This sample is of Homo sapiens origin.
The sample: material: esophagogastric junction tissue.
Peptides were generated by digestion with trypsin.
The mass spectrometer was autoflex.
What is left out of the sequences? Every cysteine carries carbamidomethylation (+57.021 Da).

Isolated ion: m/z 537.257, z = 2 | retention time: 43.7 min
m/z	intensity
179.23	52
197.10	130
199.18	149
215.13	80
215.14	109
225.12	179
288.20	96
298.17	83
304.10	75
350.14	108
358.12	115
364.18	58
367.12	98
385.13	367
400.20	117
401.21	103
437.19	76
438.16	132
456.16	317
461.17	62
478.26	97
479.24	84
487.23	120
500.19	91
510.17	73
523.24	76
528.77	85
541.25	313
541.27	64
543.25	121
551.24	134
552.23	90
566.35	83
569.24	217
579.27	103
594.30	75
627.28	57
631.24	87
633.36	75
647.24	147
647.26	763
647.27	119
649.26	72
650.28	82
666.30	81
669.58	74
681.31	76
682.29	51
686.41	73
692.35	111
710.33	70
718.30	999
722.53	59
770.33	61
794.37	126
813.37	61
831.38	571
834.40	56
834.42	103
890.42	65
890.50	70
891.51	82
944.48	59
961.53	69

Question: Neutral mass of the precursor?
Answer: The neutral mass is 1072.499 Da, from (m/z − 1.00728) × 2.

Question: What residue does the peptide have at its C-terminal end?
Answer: Phenylalanine, symbol F.

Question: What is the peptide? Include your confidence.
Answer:
  ELLACSHPF, probability 0.99

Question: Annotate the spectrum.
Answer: 215.14 = a2; 225.12 = b2-H2O; 367.12 = internal-CSH-H2O; 385.13 = internal-CSH; 400.20 = y3; 456.16 = internal-ACSH; 487.23 = y4; 647.26 = y5; 718.30 = y6; 813.37 = y7-H2O; 831.38 = y7; 890.42 = b8-H2O

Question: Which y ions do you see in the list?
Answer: y3, y4, y5, y6 and y7.

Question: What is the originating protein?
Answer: Beta-adrenergic receptor kinase 1 (GRK2, P25098), residues 116 to 124.